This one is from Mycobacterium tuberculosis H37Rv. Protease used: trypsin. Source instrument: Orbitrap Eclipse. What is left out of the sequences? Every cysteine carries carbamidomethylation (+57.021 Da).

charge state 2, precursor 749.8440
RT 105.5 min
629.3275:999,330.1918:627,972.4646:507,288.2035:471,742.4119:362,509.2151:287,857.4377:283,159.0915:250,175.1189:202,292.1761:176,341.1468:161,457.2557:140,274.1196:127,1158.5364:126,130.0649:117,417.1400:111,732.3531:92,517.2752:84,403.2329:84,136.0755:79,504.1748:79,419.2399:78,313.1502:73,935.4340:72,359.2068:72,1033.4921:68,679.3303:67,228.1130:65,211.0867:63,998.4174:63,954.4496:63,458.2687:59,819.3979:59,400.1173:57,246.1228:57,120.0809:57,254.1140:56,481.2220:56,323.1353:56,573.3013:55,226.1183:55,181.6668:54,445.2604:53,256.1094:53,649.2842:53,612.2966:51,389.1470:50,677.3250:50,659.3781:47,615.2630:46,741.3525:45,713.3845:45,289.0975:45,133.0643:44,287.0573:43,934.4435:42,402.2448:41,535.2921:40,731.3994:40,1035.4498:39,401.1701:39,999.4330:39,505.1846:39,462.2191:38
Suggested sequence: [Gln->pyro-Glu]-QAASWDDLPEDIR
Estimated confidence: 0.99
Modifications: cyclisation to pyroglutamate on the N-terminus | Formula: C65H95N17O24 | Theoretical neutral mass: 1497.6736 Da | Precursor mass error: -0.1 ppm | Intensity explained: 60% | Backbone bonds with an ion: 9 of 12 | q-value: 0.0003 | Source protein: Iron-sulfur cluster assembly SufBD family protein Rv1461 (Rv1461, P9WFP7)
What each peak is:
Imm-W 159.0915
y1 175.1189
a3 226.1183
int SW-CO 246.1228
b3 254.1140
int SW-H2O 256.1094
int SW 274.1196
y2 288.2035
a4 313.1502
b4-H2O 323.1353
b4 341.1468
int SWD 389.1470
y3 403.2329
int WDD 417.1400
int SWDD 504.1748
b5-H2O 509.2151
y5-NH3 612.2966
y5 629.3275
y6 742.4119
y7 857.4377
y8-H2O 954.4496
y8 972.4646
y9 1158.5364